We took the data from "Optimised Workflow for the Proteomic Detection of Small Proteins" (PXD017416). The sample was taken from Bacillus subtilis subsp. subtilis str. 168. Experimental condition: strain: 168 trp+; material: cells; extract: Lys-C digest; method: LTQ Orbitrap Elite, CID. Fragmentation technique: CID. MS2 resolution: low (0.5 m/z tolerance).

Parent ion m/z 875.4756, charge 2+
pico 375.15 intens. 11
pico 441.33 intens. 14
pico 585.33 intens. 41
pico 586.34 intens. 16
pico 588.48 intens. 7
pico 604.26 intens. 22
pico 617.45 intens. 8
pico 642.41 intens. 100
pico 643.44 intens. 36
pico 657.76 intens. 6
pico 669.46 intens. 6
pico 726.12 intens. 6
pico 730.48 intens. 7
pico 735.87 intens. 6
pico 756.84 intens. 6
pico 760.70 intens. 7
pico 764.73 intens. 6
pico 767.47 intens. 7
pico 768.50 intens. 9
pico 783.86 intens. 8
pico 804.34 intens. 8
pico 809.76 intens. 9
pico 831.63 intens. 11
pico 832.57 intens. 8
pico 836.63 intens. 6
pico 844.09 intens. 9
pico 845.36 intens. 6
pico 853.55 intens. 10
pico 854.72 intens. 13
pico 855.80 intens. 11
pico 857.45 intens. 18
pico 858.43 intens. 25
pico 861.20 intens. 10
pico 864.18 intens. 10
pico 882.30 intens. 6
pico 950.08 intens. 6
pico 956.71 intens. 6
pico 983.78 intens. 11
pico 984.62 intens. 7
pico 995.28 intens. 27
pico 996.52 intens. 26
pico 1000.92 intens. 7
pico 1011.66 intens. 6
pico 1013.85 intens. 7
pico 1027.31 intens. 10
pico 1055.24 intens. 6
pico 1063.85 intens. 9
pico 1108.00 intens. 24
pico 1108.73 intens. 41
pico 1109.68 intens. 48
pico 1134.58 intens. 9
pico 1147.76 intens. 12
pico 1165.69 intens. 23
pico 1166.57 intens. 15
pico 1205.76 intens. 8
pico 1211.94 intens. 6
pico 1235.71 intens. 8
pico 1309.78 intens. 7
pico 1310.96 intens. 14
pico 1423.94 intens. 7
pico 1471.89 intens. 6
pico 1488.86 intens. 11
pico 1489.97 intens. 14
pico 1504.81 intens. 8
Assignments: 375.15 y3+, 585.33 y5+, 642.41 y6+, 983.78 y9+, 1309.78 y11+, 441.33 b4+, 604.26 b5+, 767.47 b6+, 882.30 b7+, 995.28 b8+, 1108.73 b9+, 1165.69 b10+, 1488.86 b13+, 1504.81 y13-NH3+, 1147.76 b10-H2O+, 1471.89 b13-NH3+, 643.44 y6+ isotope, 984.62 y9+ isotope, 1166.57 b10+ isotope
Interpretation: [+43.0058]-ANVLYYDIIGPLIDK
Conf.: 0.85
Protein: Putative pyruvate, phosphate dikinase regulatory protein (yqfL, P54470) | Neutral mass: 1748.937 Da